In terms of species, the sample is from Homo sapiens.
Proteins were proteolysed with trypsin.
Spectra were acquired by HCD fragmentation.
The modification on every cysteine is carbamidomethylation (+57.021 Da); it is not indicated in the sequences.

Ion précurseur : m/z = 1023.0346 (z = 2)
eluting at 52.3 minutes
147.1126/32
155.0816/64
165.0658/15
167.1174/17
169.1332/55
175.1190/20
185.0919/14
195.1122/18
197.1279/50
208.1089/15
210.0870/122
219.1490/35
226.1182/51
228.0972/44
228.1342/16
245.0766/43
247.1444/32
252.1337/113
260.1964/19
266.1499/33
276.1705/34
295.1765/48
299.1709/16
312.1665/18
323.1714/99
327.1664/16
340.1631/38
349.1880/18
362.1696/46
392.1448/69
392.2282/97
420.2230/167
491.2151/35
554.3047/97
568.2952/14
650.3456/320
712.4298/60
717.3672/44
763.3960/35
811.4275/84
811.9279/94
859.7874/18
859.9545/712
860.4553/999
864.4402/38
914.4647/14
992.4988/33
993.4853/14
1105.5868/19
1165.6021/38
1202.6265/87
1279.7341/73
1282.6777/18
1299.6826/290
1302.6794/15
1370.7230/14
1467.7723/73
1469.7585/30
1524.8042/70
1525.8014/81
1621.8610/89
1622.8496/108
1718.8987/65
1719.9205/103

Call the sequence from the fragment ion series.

The precursor at m/z 1023.0346, charge 2+, has a neutral mass of 2044.055 Da.

y ions, from the C-terminus, starting at water plus a proton (19.018):
y1 175.1190: +156.1012 = R
y? 554.3047: +379.1857 = a gap, not read here
y? 717.3672: +163.0625 = Y
y? 864.4402: +147.0730 = F
y? 992.4988: +128.0586 = Q
y? 1105.5868: +113.0880 = L/I
y? 1202.6265: +97.0397 = P
y? 1299.6826: +97.0561 = P
y? 1370.7230: +71.0404 = A
y? 1467.7723: +97.0493 = P
y? 1524.8042: +57.0319 = G
y? 1621.8610: +97.0568 = P
y? 1718.8987: +97.0377 = P
Remainder from the last y ion to MH+: 326.16 = a gap, not read here

b series, N-terminal residue first, counted from a proton (1.007):
b? 228.0972: +227.0899 = a gap, not read here
b? 327.1664: +99.0692 = V

What the steps support is <227.0899>VPPGPAPPLQFY<379.1857>R; they leave the rest open. Each L may be isoleucine.

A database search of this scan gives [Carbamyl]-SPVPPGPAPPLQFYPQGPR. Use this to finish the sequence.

Gap 227.0899 -> [Carbamyl]-SP (227.091)
Gap 379.1857 -> PQGP (379.186)
Its calculated mass is 2044.053 Da, and the precursor gives 2044.055.

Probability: 0.99
Peaks accounted for:
mz,ion
175.1190,y1
554.3047,y5
717.3672,y6
864.4402,y7
992.4988,y8
1105.5868,y9
1202.6265,y10
1299.6826,y11
650.3456,y11^2
1370.7230,y12
1467.7723,y13
1524.8042,y14
1621.8610,y15
811.4275,y15^2
1718.8987,y16
859.9545,y16^2
228.0972,b2
327.1664,b3
312.1665,y3-NH3
210.0870,b2-H2O
299.1709,a3
155.0816,internal PG
167.1174,internal PP-CO
169.1332,internal PV-CO
195.1122,internal PP
197.1279,internal PV
226.1182,internal PQ
252.1337,internal PPG
266.1499,internal PAP
323.1714,internal PGPA
349.1880,internal PPGP
420.2230,internal PPGPA
811.9279,y15^2+i
860.4553,y16^2+i
1525.8014,y14+i